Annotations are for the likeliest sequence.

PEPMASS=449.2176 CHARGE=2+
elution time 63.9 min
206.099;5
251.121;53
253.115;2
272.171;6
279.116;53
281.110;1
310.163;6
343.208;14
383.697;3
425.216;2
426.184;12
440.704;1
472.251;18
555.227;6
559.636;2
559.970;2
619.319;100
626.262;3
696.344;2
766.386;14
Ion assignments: 251.12 (a2) | 272.17 (y2) | 279.12 (b2) | 310.16 (y5 2+) | 343.21 (y3) | 383.70 (y6 2+) | 426.18 (b3) | 440.70 (parent-NH3 2+) | 472.25 (y4) | 555.23 (b4) | 619.32 (y5) | 626.26 (b5) | 766.39 (y6)
Interpretation: MFFEAPR
Probability correct: 0.99
Mods: none
Formula: C42H60N10O10S
Monoisotopic mass: 896.4215 Da
Backbone bonds with an ion: 5 of 6
Observed mass: 896.421 Da

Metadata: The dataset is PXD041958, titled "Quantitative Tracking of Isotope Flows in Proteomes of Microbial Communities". Conditions of this sample: organism: acid mine drainage microbial community; material: biofilm; time: time point 0; setting: laboratory bioreactor, 40 °C, aerobic. The proteins had been digested by trypsin. Setup: LTQ Orbitrap Velos, CID.